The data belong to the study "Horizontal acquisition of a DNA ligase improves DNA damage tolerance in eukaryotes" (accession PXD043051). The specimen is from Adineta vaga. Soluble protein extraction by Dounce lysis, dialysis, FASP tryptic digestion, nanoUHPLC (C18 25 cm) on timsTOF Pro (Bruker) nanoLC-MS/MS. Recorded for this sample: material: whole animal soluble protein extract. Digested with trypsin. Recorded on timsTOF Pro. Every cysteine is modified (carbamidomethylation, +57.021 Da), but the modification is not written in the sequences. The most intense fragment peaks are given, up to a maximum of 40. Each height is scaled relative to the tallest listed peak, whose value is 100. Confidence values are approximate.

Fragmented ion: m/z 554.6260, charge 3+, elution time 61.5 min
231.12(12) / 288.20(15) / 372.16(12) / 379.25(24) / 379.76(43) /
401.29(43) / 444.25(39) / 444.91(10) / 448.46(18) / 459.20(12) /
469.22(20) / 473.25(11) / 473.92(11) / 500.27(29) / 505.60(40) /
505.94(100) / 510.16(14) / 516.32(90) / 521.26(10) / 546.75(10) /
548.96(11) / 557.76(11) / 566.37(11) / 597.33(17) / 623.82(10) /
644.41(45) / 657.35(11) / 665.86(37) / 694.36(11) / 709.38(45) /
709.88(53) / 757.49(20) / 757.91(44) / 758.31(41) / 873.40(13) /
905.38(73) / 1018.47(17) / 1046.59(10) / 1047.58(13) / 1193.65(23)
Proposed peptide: FPSHFSSDLKDILR
P(correct): 0.50
Also possible: FPSHFSSDLKDLLR (prob. 0.50)
I/L variants: identical fragment masses.
Measured neutral mass: 1660.856 Da
Peak assignments for the first candidate: 288.20 is y2, 379.25 is y6++, 401.29 is y3, 444.25 is internal SDLK, 459.20 is internal SHFS, 469.22 is b4, 473.25 is y12+++, 505.60 is y13+++, 516.32 is y4, 548.96 is precursor-NH3+++, 597.33 is y10++, 644.41 is y5, 657.35 is y11-NH3++, 665.86 is y11++, 709.38 is y12++, 709.88 is y12++ 13C, 757.49 is y6, 757.91 is y13++, 905.38 is b8, 1018.47 is b9, 1046.59 is y9, 1193.65 is y10